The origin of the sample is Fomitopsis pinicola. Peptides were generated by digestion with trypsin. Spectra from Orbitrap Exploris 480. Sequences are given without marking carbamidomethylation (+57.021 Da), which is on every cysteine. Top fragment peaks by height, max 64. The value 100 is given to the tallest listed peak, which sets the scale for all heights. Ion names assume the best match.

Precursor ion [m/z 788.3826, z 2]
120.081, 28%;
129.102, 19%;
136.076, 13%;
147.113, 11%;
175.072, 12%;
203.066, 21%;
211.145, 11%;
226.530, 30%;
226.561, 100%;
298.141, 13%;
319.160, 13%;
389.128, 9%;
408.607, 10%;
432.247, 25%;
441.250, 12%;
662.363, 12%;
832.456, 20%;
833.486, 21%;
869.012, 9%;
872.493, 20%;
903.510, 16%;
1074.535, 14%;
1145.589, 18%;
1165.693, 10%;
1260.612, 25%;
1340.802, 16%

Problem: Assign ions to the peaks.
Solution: 147.113: y(1) +K; 319.160: y(3) +GD; 432.247: y(4) +I; 662.363: y(6) +MV; 872.493: y(8) +PI; 1074.535: y(10) +DS; 1145.589: y(11) +A; 1260.612: y(12) +D; 203.066: b(2) +DS; 129.102: y(1)-H2O; 298.141: b(3)-H2O; 175.072: a(2); 389.128: internal DADS; 441.250: internal PIMV

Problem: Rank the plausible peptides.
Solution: DSIDADSPIMVIGDK, probability 99%